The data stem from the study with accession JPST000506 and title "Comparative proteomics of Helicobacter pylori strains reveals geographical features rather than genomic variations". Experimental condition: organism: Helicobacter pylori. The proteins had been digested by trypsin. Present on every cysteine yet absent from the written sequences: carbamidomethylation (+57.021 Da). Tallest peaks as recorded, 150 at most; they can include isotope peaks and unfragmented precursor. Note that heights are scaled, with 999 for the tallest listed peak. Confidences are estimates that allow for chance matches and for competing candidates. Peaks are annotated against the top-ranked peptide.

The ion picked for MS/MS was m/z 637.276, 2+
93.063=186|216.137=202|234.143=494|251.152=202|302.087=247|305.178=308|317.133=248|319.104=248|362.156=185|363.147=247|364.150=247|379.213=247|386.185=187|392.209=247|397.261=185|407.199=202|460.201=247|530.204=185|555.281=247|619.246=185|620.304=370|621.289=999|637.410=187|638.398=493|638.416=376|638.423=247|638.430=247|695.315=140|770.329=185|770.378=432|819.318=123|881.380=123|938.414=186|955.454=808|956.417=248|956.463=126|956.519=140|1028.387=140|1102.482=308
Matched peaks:
  234.143 y2
  305.178 y3
  392.209 y4
  555.281 y5
  770.378 y7
  955.454 y9
  1102.482 y10
  319.104 b3
  216.137 y2-H2O
  881.380 y8-NH3
  938.414 y9-NH3
  956.463 y9 13C
Best candidate: GNM[Oxidation]GQTNYSASK (99%)
Share of listed intensity explained: 35%
Neutral mass: 1272.537 Da
Order taken from the database: G1-N2, G4-Q5, T6-N7, S11-K12